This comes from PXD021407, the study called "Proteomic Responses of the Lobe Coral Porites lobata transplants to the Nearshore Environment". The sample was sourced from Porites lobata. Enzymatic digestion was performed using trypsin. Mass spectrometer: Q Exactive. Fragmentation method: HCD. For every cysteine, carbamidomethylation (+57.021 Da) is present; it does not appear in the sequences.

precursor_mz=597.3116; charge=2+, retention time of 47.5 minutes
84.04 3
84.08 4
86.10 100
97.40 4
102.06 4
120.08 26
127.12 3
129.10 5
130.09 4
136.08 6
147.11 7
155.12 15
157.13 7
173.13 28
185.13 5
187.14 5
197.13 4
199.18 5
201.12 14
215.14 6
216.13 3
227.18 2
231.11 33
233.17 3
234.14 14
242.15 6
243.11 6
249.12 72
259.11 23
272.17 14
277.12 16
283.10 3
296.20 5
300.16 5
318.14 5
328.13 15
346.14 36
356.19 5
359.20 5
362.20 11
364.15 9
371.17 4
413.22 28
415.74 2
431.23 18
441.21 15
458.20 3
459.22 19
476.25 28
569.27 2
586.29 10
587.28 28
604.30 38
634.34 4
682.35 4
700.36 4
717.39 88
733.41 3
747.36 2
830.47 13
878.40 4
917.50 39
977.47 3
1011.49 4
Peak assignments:
* 147.11 = y1 +K
* 234.14 = y2 +S
* 362.20 = y4 +GA
* 476.25 = y5 +N
* 604.30 = y6 +Q
* 717.39 = y7 +I
* 359.20 = y7²⁺
* 830.47 = y8 +I
* 415.74 = y8²⁺
* 917.50 = y9 +S
* 277.12 = b2 +EF
* 364.15 = b3 +S
* 129.10 = y1-H2O
* 130.09 = y1-NH3
* 216.13 = y2-H2O
* 586.29 = y6-H2O
* 587.28 = y6-NH3
* 259.11 = b2-H2O
* 346.14 = b3-H2O
* 459.22 = b4-H2O
* 700.36 = b6-H2O
* 102.06 = a1
* 249.12 = a2
* 173.13 = internal SI-CO
* 199.18 = internal II-CO
* 201.12 = internal SI
* 227.18 = internal II
* 242.15 = internal IQ
* 243.11 = internal QN
* 356.19 = internal IQN
* 371.17 = internal QNGA
* 84.04 = E-H2O immonium
* 84.08 = K-NH3 immonium
* 86.10 = L/I immonium
* 120.08 = F immonium
First choice: EFSIIQNGASK 99%
Molecular formula: C52H84N14O18
Calculated monoisotopic mass: 1192.6088 Da
Error: -0.1 ppm
Explained intensity: 75%
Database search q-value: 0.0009
Protein match: Uncharacterized protein (PLOB_00033633, A0ABN8P0M1)
Residues: 1326-1336
Taxon: Porites lobata
Observed mass: 1192.609 Da
Order taken from the database: E1-F2, G8-A9